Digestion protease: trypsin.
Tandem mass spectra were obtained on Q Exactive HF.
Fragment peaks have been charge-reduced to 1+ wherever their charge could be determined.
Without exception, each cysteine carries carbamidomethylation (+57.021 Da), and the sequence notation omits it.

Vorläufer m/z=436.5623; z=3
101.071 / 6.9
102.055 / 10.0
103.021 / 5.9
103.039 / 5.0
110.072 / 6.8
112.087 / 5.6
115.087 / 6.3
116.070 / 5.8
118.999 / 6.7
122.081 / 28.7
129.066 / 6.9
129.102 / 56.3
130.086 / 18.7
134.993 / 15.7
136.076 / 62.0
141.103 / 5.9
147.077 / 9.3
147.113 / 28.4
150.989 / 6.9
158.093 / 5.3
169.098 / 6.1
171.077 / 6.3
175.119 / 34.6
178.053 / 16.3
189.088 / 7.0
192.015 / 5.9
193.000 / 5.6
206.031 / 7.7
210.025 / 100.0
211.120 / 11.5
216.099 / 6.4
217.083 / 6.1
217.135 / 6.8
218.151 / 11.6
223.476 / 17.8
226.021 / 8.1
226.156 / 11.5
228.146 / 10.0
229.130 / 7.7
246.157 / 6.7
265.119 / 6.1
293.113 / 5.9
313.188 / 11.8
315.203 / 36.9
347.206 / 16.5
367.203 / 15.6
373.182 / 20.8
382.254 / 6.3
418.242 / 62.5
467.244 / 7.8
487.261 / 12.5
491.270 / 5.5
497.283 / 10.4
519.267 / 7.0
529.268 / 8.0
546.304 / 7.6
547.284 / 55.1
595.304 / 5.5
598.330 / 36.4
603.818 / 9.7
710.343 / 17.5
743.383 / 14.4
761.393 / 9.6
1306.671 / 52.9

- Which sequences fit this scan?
  TDRPKYEATAR
Certainty: 0.99

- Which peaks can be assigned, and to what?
  102.055 (E immonium), 112.087 (R-NH3 immonium), 136.076 (Y immonium), 158.093 (y(1)-NH3), 175.119 (y(1)), 189.088 (a(2)), 217.083 (b(2)), 228.146 (y(2)-H2O), 229.130 (y(2)-NH3), 246.157 (y(2)), 347.206 (y(3)), 373.182 (b(3)), 382.254 (int RPK), 418.242 (y(4)), 497.283 (int DRPK), 529.268 (y(5)-H2O), 546.304 (y(9)++), 547.284 (y(5)), 595.304 (y(10)-NH3++), 598.330 (b(5)), 603.818 (y(10)++), 710.343 (y(6)), 743.383 (b(6)-H2O), 761.393 (b(6))